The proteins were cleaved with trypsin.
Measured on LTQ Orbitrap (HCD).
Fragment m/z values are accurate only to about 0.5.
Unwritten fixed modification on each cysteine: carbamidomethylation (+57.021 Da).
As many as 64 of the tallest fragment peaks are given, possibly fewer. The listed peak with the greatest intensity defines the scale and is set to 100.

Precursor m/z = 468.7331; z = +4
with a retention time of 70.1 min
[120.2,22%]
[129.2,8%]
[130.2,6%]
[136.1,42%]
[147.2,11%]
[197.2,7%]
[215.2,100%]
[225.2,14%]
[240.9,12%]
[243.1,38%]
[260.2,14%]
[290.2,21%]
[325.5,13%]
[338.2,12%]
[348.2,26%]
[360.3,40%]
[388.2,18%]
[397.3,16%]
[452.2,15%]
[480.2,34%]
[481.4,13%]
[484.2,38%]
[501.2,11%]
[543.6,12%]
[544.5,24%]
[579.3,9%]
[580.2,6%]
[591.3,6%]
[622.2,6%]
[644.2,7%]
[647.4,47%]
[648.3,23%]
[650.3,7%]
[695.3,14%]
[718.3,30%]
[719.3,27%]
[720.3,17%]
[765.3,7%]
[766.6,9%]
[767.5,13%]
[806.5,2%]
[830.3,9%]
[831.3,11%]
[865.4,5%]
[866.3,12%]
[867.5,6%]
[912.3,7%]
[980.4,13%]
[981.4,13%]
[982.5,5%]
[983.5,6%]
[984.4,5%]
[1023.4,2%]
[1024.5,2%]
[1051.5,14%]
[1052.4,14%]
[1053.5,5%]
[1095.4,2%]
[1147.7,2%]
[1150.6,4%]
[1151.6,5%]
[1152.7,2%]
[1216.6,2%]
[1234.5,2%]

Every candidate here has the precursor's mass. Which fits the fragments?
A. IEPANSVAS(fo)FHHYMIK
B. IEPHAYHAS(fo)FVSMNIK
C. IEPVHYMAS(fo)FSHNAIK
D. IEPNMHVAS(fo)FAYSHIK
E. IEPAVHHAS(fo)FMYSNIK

Final answer: D, IEPNMHVAS(fo)FAYSHIK.

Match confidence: probable, 90%
Matched peaks: 147.2: y1, 260.2: y2, 397.3: y3, 484.2: y4, 647.4: y5, 718.3: y6, 865.4: y7, 980.4: y8, 1051.5: y9, 1150.6: y10, 644.2: y11²⁺, 243.1: b2, 695.3: b12²⁺, 129.2: y1-H2O, 806.5: y14-H2O²⁺, 225.2: b2-H2O, 215.2: a2, 120.2: Imm-F, 136.1: Imm-Y, 648.3: y5 isotope